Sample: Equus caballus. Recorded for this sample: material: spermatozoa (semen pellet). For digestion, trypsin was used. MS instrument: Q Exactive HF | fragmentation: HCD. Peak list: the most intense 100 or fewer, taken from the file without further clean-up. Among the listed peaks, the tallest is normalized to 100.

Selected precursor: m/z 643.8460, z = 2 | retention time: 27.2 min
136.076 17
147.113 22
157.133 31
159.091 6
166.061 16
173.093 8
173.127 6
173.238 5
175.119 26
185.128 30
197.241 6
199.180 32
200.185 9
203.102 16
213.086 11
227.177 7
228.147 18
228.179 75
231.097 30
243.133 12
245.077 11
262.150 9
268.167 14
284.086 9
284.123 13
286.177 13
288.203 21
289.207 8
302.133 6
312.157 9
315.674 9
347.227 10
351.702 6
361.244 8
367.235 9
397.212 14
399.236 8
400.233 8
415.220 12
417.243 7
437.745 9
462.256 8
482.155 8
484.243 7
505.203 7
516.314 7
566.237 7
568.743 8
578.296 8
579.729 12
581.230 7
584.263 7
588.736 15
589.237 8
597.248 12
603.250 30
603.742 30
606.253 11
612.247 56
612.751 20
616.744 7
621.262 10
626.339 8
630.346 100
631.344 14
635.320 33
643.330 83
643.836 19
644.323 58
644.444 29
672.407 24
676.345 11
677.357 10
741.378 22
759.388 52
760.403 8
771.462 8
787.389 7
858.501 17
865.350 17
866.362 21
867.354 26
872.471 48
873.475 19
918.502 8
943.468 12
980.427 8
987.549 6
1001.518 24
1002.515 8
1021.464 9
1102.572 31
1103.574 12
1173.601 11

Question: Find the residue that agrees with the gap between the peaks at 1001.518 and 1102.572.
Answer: Between the peaks lies a gap of 101.054, matching threonine (T), for which the residue mass is 101.048.

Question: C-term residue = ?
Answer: K, lysine.

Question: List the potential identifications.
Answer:
1) LATEIEPADTVK: very high, 99%

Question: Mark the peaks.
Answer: y1 (147.11), a2 (157.13), b2 (185.13), b3-H2O (268.17), internal-PAD (284.12), b3 (286.18), internal-ATE (302.13), y6²⁺ (315.67), y3 (347.23), b4-H2O (397.21), b4 (415.22), y4 (462.26), internal-PADTV (484.24), y11-H2O²⁺ (578.30), y6 (630.35), y6 13C (631.34), y7-H2O (741.38), y7 (759.39), y8 (872.47), y8 13C (873.48), y9 (1001.52), y9 13C (1002.52), y10 (1102.57), y10 13C (1103.57), y11 (1173.60)

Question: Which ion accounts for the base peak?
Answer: The signal at m/z 630.346 corresponds to y6, namely the last 6 residues (PADTVK), charge 1+.

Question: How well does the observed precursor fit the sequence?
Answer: Theoretical m/z = 643.8456, thus error = +0.7 ppm.

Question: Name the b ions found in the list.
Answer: b2, b3 and b4.